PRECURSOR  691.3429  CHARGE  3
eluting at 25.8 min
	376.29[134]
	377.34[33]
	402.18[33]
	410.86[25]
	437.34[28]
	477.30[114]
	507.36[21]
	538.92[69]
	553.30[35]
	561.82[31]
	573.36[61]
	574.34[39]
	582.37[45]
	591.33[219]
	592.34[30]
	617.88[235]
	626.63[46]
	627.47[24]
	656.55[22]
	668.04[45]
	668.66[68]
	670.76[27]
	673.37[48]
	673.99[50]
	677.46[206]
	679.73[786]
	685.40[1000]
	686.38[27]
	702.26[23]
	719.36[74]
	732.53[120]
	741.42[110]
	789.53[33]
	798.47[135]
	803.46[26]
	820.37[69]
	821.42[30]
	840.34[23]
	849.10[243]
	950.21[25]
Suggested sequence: [TMT6plex]-DTSNESSSGSATQNTK[TMT6plex]
Estimated probability: 0.90
Alternatives: none close
PTMs: a TMT 6/10/11-plex tag on the N-terminus and a TMT 6/10/11-plex tag on K16 | Bonds covered: 6 of 15 | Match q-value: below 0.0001 | Protein: Muscarinic acetylcholine receptor M4 (Chrm4, P32211) | Species: Mus musculus | Order taken from the database: D1-S7, S8-A11
Ions assigned:
376.29	y1+
477.30	y2+
591.33	y3+
719.36	y4+
820.37	y5+
561.82	y9++
677.46	b12++
741.42	b13++
798.47	b14++
849.10	b15++
573.36	y3-H2O+
803.46	y5-NH3+
617.88	b11-H2O++
732.53	b13-H2O++
685.40	prec-H2O+++
377.34	y1+ isotope
592.34	y3+ isotope
821.42	y5+ isotope

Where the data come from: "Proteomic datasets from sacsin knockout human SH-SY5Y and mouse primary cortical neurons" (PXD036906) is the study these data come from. Origin (species): Mus musculus. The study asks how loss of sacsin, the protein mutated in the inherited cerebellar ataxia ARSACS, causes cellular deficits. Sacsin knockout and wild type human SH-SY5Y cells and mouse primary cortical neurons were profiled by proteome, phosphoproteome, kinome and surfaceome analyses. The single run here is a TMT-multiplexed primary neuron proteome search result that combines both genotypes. Digestion was done with trypsin. Fragmentation: CID. The fragment scans are low resolution (about ±0.5 m/z).